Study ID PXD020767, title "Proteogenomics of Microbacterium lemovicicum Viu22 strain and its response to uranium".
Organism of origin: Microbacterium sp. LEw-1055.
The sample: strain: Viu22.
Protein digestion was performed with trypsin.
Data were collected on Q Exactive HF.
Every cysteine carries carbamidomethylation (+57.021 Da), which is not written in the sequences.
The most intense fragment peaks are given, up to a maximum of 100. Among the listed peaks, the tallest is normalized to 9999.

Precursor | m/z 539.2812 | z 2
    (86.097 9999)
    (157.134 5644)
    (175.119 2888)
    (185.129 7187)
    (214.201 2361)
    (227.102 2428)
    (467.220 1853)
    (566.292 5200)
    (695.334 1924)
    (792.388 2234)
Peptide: LATPEVYER
Est. probability: 99%
Alternatives: -
Mods: none
Theoretical neutral mass: 1076.5502 Da
Precursor mass error: -2.2 ppm
Intensity explained: 94%
Backbone bonds with an ion: 6 of 8
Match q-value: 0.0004
Ions assigned: 175.119 (y1), 467.220 (y3), 566.292 (y4), 695.334 (y5), 792.388 (y6), 185.129 (b2), 157.134 (a2), 227.102 (internal-PE), 86.097 (imm L/I)